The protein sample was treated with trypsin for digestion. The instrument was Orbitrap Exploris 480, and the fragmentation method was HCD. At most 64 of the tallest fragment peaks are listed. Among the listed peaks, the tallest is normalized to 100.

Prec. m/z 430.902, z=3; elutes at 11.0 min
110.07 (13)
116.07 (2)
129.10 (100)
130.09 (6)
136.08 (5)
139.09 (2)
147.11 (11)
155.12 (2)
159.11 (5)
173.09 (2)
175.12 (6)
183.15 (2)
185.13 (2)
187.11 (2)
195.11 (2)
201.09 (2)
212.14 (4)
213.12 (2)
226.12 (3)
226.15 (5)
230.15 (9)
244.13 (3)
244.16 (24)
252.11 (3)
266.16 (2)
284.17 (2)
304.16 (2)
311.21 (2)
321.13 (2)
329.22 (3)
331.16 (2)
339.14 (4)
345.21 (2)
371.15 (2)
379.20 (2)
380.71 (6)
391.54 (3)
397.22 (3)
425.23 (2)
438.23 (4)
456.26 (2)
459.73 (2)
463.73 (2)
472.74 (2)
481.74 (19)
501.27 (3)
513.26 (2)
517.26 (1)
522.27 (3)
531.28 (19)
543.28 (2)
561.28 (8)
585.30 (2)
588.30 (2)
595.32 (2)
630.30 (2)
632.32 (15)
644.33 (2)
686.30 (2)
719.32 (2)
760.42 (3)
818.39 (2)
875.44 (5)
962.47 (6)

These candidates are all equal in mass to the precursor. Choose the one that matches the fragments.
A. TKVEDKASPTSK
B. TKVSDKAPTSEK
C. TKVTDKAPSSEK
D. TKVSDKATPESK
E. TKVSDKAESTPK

The answer is E, TKVSDKAESTPK.

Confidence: confident
Annotated peaks:
| m/z | ion |
|---|---|
| 129.10 | y(1)-18 |
| 130.09 | y(1)-17 |
| 147.11 | y(1) |
| 159.11 | internal VS-28 |
| 173.09 | internal AE-28 |
| 187.11 | internal VS |
| 201.09 | internal AE |
| 212.14 | b(2)-18 |
| 213.12 | b(2)-17 |
| 226.15 | y(2)-18 |
| 230.15 | b(2) |
| 244.16 | y(2) |
| 311.21 | b(3)-18 |
| 329.22 | b(3) |
| 331.16 | internal SDK |
| 345.21 | y(3) |
| 380.71 | y(7)^2 |
| 397.22 | y(11)^3 |
| 438.23 | y(8)^2 |
| 472.74 | y(9)-18^2 |
| 481.74 | y(9)^2 |
| 513.26 | b(5)-18 |
| 522.27 | y(10)-18^2 |
| 531.28 | b(5) |
| 543.28 | y(5)-18 |
| 561.28 | y(5) |
| 595.32 | y(11)^2 |
| 632.32 | y(6) |
| 760.42 | y(7) |
| 875.44 | y(8) |
| 962.47 | y(9) |